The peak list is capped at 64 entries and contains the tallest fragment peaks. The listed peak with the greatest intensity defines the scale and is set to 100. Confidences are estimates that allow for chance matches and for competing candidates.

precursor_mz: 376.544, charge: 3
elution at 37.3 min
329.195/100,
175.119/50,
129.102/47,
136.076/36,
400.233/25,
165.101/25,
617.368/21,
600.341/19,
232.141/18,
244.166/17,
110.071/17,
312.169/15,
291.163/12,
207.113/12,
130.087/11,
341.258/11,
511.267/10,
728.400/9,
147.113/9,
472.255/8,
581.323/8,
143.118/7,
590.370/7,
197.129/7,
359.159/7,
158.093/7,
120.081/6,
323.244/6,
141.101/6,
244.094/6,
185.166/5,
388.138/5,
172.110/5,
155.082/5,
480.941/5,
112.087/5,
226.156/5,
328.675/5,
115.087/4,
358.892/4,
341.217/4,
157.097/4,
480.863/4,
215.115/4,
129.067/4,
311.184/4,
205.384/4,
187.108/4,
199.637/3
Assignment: KLVGSDQAPGR
Est. probability: 99%
Modifications: none; Molecular formula: C47H82N16O16; Theoretical neutral mass: 1126.6095 Da; Share of listed intensity explained: 60%; Organism: Homo sapiens; Observed mass: 1126.610 Da; Residues whose order the peaks leave open: K1-V3, G4-D6
Marked peaks: 112.087 (imm. R-NH3); 129.102 (internal-VG-CO); 155.082 (internal-PG); 157.097 (internal-VG); 158.093 (y1-NH3); 165.101 (y3++); 175.119 (y1); 215.115 (y2-NH3); 232.141 (y2); 244.094 (internal-DQ); 311.184 (y3-H2O); 312.169 (y3-NH3); 323.244 (b3-H2O); 329.195 (y3); 341.258 (b3); 359.159 (internal-VGSD); 400.233 (y4); 511.267 (y5-NH3); 600.341 (b6); 728.400 (b7)

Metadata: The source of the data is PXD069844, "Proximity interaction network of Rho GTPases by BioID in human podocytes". Origin (species): Homo sapiens. Experimental condition: material: immortalized podocytes, streptavidin pulldown; treatment: BioID bait Rac1; genotype: wild type. Digested with trypsin. Which instrument? Orbitrap Fusion.